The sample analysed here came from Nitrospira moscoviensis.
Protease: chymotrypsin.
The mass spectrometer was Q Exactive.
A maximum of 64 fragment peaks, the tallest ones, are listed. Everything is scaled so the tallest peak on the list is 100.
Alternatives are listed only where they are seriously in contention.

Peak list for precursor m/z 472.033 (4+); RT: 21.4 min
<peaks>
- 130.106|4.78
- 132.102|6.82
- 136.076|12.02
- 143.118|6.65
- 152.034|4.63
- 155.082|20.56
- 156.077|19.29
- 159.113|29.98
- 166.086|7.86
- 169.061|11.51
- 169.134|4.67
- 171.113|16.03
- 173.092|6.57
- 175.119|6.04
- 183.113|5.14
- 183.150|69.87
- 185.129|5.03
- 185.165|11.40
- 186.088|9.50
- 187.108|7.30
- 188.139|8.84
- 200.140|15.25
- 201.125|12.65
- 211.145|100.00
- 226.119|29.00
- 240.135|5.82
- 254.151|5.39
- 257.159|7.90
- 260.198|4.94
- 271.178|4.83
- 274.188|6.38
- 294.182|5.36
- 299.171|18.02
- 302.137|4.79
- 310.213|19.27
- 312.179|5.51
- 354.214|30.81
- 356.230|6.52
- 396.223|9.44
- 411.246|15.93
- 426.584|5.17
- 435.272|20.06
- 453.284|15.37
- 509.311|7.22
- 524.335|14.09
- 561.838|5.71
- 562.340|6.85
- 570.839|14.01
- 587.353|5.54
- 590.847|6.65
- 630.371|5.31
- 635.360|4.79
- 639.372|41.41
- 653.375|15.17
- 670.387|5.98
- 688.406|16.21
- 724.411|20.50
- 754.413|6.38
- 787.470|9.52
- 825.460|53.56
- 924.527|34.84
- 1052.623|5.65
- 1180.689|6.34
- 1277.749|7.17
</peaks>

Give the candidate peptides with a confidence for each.
1. IGQPLVPGAKVTAEIVRH, 99%

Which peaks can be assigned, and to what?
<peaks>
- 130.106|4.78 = ?
- 132.102|6.82 = ?
- 136.076|12.02 = ?
- 143.118|6.65 = a2
- 152.034|4.63 = ?
- 155.082|20.56 = ?
- 156.077|19.29 = y1
- 159.113|29.98 = ?
- 166.086|7.86 = ?
- 169.061|11.51 = ?
- 169.134|4.67 = ?
- 171.113|16.03 = b2
- 173.092|6.57 = ?
- 175.119|6.04 = ?
- 183.113|5.14 = ?
- 183.150|69.87 = ?
- 185.129|5.03 = ?
- 185.165|11.40 = ?
- 186.088|9.50 = ?
- 187.108|7.30 = ?
- 188.139|8.84 = ?
- 200.140|15.25 = ?
- 201.125|12.65 = ?
- 211.145|100.00 = ?
- 226.119|29.00 = internal PGA
- 240.135|5.82 = ?
- 254.151|5.39 = internal VPG
- 257.159|7.90 = internal GAK
- 260.198|4.94 = ?
- 271.178|4.83 = a3
- 274.188|6.38 = ?
- 294.182|5.36 = ?
- 299.171|18.02 = b3
- 302.137|4.79 = internal TAE
- 310.213|19.27 = internal PLV
- 312.179|5.51 = y2
- 354.214|30.81 = internal PGAK
- 356.230|6.52 = internal GAKV
- 396.223|9.44 = b4
- 411.246|15.93 = y3
- 426.584|5.17 = y12+++
- 435.272|20.06 = ?
- 453.284|15.37 = internal PGAKV
- 509.311|7.22 = b5
- 524.335|14.09 = y4
- 561.838|5.71 = ?
- 562.340|6.85 = y10++
- 570.839|14.01 = ?
- 587.353|5.54 = ?
- 590.847|6.65 = y11++
- 630.371|5.31 = y12-H2O++
- 635.360|4.79 = y5-H2O
- 639.372|41.41 = y12++
- 653.375|15.17 = y5
- 670.387|5.98 = ?
- 688.406|16.21 = b7-NH3
- 724.411|20.50 = y6
- 754.413|6.38 = ?
- 787.470|9.52 = b16++
- 825.460|53.56 = y7
- 924.527|34.84 = y8
- 1052.623|5.65 = y9
- 1180.689|6.34 = y11
- 1277.749|7.17 = y12
</peaks>

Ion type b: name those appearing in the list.
b2, b3, b4, b5 and b16.

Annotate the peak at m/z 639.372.
Peak at m/z 639.372, assigned y12++: the last 12 residues (PGAKVTAEIVRH), charge 2+.

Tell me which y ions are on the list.
y1, y2, y3, y4, y5, y6, y7, y8, y9, y10, y11 and y12.

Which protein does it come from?
Large ribosomal subunit protein bL21 (rplU, A0A0K2G982), residues 49 to 66.